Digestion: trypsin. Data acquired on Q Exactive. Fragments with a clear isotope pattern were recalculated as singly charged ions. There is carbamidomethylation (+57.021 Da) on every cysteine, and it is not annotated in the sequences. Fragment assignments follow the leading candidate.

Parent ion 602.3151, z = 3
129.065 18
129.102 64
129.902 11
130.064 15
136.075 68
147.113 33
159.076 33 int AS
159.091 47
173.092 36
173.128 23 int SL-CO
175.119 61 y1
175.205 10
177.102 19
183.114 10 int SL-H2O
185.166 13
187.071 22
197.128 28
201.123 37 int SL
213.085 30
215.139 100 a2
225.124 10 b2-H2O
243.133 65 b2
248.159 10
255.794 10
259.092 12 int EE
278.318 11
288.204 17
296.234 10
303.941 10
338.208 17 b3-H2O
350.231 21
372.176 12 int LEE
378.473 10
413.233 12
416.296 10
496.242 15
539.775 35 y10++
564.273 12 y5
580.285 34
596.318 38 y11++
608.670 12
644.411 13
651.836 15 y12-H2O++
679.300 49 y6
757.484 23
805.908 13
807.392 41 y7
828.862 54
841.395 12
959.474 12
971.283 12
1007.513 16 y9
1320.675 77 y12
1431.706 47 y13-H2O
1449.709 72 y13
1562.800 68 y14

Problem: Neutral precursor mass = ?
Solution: Taking the proton mass 1.00728 off the m/z and then multiplying by 3 gives 1803.923 Da.

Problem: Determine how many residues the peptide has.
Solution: A total of 16 residues.

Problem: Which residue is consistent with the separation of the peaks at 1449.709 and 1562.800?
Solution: Spacing 113.091 -> leucine or isoleucine (L/I), residue mass 113.084.

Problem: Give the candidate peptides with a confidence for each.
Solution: ELLEELASLKDTSSNR, probability 99%